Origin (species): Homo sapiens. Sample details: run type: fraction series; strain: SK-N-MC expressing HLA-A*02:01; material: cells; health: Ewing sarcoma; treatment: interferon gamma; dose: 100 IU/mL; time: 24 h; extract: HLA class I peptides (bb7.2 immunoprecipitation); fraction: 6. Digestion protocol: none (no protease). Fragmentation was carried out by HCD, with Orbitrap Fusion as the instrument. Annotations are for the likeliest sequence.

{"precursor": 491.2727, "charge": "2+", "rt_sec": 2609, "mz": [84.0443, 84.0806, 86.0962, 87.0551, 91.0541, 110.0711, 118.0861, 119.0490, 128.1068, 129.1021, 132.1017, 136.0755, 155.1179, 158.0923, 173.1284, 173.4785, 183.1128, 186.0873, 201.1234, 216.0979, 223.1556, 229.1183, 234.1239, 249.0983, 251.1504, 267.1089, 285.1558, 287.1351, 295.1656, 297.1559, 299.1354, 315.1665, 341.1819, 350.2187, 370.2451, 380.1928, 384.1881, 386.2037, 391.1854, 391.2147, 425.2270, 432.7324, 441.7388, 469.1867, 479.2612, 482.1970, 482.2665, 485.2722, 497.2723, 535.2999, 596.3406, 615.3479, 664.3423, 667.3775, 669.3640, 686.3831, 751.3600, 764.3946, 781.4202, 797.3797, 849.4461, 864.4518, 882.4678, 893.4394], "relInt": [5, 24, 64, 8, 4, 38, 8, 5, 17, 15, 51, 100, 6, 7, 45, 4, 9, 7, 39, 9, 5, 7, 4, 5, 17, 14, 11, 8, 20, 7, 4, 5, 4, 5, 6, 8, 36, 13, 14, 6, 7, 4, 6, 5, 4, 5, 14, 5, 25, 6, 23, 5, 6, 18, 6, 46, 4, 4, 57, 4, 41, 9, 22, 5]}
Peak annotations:
y(1) +V 118.0861
y(3) +HE 384.1881
y(4) +L 497.2723
y(5) +V 596.3406
y(6) +A 667.3775
y(7) +N 781.4202
y(7)++ 391.2147
y(8) +T 882.4678
y(8)++ 441.7388
b(2) +VT 201.1234
b(3) +N 315.1665
b(4) +A 386.2037
b(5) +V 485.2722
b(8) +LHE 864.4518
b(8)++ 432.7324
y(2)-H2O 229.1183
y(4)-H2O 479.2612
y(7)-NH3 764.3946
b(2)-H2O 183.1128
b(3)-H2O 297.1559
a(2) 173.1284
precursor-H2O++ 482.2665
internal NA-CO 158.0923
internal NA 186.0873
internal TN 216.0979
internal LH-CO 223.1556
internal HE-H2O 249.0983
internal LH 251.1504
internal HE 267.1089
internal NAV 285.1558
internal TNA 287.1351
internal VLH 350.2187
internal LHE 380.1928
imm. E-H2O 84.0443
imm. L/I 86.0962
imm. N 87.0551
imm. H 110.0711
Top candidate: VTNAVLHEV - 0.99
Elemental formula: C43H72N12O14; Backbone bonds with an ion: 7 of 8; Protein's organism: Homo sapiens; Observed mass: 980.531 Da; Residues whose order the peaks leave open: H7-E8
Likely also present: KLQSGTAYL (2+, m/z 490.77): y(1) 132.1017, y(2) 295.1656, b(3) 370.2451, b(6) 615.3479, b(7) 686.3831, b(8) 849.4461